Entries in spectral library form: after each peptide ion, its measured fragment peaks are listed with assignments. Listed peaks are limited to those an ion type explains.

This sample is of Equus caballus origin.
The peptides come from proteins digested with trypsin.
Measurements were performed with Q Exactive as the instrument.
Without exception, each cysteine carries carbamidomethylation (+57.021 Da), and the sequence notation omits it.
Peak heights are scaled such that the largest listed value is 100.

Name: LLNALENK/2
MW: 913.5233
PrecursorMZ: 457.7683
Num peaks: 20
101.107 5 immonium K
102.055 8 immonium E
129.102 88 y1-H2O
130.086 16 y1-NH3
147.112 28 y1
199.180 100 a2
227.175 17 b2
243.145 5 y2-H2O
244.128 18 y2-NH3
261.155 54 y2
299.171 36 internal LNA
372.187 31 y3-H2O
390.197 20 y3
428.213 8 internal NALE
503.281 19 y4
574.317 13 y5
671.332 8 y6-NH3
688.361 26 y6
750.411 11 b7-H2O
801.444 8 y7
Conf.: 0.99

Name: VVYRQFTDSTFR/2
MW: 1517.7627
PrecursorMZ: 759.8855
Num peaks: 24
101.071 13 immonium Q
112.087 14 immonium R-NH3
120.081 100 immonium F
136.075 81 immonium Y
157.108 9 y1-H2O
158.092 33 y1-NH3
171.149 81 a2
175.118 87 y1
199.143 39 b2
217.081 12 internal TD
305.160 25 y2-NH3
510.265 87 y4
518.308 19 b4
570.772 10 y9-NH3(2+)
726.339 14 y6
750.879 13 p-H2O(2+)
751.380 16 p-NH3(2+)
873.408 21 y7
984.445 11 y8-NH3
1001.463 25 y8
1009.506 54 b8
1140.541 14 y9-NH3
1197.583 14 b10
1303.601 19 y10-NH3
Conf.: 0.99